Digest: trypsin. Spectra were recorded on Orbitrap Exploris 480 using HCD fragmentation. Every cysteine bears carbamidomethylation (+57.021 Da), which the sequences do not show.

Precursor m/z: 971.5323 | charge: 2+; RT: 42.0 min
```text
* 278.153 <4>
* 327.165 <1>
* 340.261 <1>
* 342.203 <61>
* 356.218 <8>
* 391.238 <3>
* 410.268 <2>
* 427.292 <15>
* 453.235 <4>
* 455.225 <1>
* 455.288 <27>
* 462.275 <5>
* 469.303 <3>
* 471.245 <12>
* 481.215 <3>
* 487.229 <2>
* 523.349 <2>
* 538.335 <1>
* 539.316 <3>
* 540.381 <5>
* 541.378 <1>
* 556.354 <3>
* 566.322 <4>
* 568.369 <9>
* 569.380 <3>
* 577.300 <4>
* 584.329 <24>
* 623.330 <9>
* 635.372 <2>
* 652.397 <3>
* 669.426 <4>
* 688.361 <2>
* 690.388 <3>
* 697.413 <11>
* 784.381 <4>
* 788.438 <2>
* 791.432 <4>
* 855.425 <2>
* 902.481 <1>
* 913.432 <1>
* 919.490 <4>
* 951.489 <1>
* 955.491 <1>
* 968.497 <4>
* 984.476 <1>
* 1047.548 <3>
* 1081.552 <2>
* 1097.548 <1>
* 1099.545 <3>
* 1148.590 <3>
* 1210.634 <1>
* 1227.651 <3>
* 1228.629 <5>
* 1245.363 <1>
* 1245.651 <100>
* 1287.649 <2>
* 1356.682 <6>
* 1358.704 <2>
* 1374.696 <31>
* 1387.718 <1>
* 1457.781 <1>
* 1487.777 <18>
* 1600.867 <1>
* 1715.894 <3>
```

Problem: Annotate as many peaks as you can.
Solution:
- y2, 278.15
- int(PTQ), 327.17
- b3, 342.20
- int(ILE), 356.22
- y3, 391.24
- a4, 427.29
- int(PTQQ), 455.23
- b4, 455.29
- y4, 462.28
- int(DILE), 471.25
- b5, 568.37
- y5, 577.30
- y11²⁺, 623.33
- y6, 690.39
- b6, 697.41
- y7, 791.43
- y8, 919.49
- y9, 1047.55
- y10, 1148.59
- y11-H2O, 1227.65
- y11-NH3, 1228.63
- y11, 1245.65
- y12-H2O, 1356.68
- y12, 1374.70
- y13, 1487.78
- y14, 1600.87
- y15, 1715.89

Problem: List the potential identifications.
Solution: {"LLDILEPTQQTLDALMK": "confident, 99%"}

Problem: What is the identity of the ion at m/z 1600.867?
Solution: m/z 1600.867 = y14; the last 14 residues (ILEPTQQTLDALMK), charge 1+.

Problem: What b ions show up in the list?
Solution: b3, b4, b5 and b6.

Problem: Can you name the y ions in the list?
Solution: y2, y3, y4, y5, y6, y7, y8, y9, y10, y11, y12, y13, y14 and y15.